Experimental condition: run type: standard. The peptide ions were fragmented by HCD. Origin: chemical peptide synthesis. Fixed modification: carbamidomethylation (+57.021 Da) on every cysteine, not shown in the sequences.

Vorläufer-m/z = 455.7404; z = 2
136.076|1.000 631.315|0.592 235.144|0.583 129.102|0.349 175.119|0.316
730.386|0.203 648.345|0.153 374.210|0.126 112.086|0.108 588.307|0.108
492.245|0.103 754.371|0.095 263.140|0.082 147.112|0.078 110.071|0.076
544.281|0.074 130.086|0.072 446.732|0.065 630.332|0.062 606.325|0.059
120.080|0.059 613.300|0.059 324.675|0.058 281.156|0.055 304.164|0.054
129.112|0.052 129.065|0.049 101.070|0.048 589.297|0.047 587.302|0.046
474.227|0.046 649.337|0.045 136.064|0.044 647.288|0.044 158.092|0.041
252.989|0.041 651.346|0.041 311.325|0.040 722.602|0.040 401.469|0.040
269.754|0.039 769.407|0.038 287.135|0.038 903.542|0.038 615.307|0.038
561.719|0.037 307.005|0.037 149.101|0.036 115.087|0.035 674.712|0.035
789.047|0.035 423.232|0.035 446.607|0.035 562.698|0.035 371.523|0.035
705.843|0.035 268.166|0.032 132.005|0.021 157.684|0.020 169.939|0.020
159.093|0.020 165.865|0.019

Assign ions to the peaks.
Imm-R-NH3 at 112.086 | Imm-R at 129.112 | Imm-Y at 136.076 | y1-NH3 at 158.092 | y1 at 175.119 | a2 at 235.144 | b2 at 263.140 | y4++ at 281.156 | y2-NH3 at 287.135 | y2 at 304.164 | y5++ at 324.675 | y6++ at 374.210 | p-H2O++ at 446.732 | y4-NH3 at 544.281 | y5-H2O at 630.332 | y5-NH3 at 631.315 | y5 at 648.345 | y6-NH3 at 730.386

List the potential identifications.
YVSTRER
Confidence: confident, 98%

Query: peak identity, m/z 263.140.
The signal at m/z 263.140 is annotated b2: the first 2 residues (YV), charge 1+.

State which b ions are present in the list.
b2.